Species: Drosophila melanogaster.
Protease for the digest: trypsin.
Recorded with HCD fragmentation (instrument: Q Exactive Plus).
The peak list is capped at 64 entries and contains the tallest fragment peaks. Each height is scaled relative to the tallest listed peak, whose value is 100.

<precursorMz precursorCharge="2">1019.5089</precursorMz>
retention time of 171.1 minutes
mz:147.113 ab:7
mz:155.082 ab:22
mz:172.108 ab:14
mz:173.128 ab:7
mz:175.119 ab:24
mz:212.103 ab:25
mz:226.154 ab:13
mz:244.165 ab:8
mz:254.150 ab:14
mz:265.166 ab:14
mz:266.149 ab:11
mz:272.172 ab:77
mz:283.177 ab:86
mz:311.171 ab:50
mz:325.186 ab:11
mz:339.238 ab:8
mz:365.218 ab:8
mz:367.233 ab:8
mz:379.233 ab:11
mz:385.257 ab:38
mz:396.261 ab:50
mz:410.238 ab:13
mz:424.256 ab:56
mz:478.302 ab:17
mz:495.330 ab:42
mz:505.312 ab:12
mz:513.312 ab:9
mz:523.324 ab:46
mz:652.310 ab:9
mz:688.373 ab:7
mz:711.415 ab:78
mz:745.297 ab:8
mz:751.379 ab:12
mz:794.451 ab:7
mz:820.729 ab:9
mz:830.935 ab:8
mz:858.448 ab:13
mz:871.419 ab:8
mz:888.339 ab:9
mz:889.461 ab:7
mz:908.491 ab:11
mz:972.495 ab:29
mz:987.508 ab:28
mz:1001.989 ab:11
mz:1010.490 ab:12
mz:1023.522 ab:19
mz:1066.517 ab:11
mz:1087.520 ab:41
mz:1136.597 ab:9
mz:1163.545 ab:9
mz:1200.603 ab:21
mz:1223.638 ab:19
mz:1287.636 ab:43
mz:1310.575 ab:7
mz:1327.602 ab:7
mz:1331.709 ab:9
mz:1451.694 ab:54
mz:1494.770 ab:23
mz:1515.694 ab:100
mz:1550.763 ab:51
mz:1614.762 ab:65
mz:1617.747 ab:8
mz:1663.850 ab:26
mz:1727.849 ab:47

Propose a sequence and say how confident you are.
GPGVLVC[Nethylmaleimide]SIDNM[Oxidation]PTQLPR (0.99)

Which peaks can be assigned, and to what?
1515.694 = y12, 283.177 = a4, 711.415 = y6, 272.172 = y2, 1614.762 = y13, 424.256 = b5, 1451.694 = y12-CH4SO, 1550.763 = y13-CH4SO, 396.261 = a5, 311.171 = b4, 1727.849 = y14, 523.324 = b6, 1287.636 = y11, 495.330 = a6, 1087.520 = y9, 385.257 = y3, 972.495 = y8, 987.508 = precursor-CH4SO++, 1663.850 = y14-CH4SO, 212.103 = b3, 175.119 = y1, 155.082 = b2, 1200.603 = y10, 1023.522 = y9-CH4SO, 1223.638 = y11-CH4SO, 254.150 = int PGV, 858.448 = y7, 505.312 = b6-H2O, 751.379 = b7, 1066.517 = b10, 908.491 = y8-CH4SO, 1163.545 = b11-NH3, 513.312 = y4, 367.233 = int PGVL, 1327.602 = b12, 1310.575 = b12-NH3, 794.451 = y7-CH4SO